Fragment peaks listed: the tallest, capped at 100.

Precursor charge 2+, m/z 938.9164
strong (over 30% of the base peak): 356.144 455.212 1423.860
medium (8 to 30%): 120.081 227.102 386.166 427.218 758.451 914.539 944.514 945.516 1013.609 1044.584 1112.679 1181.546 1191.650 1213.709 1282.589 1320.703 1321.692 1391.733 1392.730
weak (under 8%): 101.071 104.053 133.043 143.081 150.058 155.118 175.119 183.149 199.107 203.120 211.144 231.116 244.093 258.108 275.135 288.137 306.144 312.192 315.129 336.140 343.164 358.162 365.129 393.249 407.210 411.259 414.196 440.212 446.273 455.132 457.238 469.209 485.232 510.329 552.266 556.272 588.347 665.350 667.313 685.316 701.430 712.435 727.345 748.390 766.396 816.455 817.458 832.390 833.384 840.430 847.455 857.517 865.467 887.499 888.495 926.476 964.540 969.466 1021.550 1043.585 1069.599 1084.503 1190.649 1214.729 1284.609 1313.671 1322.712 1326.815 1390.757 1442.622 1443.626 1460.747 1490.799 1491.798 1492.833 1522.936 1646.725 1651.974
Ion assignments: 175.12 y(1) +R | 727.35 y(5) | 840.43 y(6) +L | 969.47 y(7) +E | 485.23 y(7)++ | 1084.50 y(8) +D | 1181.55 y(9) +P | 1282.59 y(10) +T | 1442.62 y(11) +C[+57.0215] | 1646.73 y(13) +GF | 231.12 b(2) +VM | 288.14 b(3) +G | 203.12 a(2) | 104.05 Imm-M | 120.08 Imm-F | 133.04 Imm-C(cam) | 1443.63 y(11) isotope
Best hit: VMGFC[+57.0215]TPDELEEFFR - good, 90%
Elemental formula: C84H121N19O26S2
Monoisotopic mass: 1875.8172 Da
Error: +0.6 ppm
Cleavages seen: 10 of 14
Looks chimeric with: AADQVAEFVGADIAAALSR (2+), giving 143.08 b(2) | 258.11 b(3) | 386.17 b(4) | 446.27 y(4) | 556.27 b(6) | 588.35 y(6) | 685.32 b(7) | 701.43 y(7) | 816.46 y(8) | 887.50 y(9) | 944.51 y(10) | 1043.59 y(11) | 1190.65 y(12)

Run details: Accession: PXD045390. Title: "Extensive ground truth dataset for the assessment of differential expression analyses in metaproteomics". Digestion was done with trypsin. Mass spectrometer Orbitrap Exploris 480, fragmentation HCD.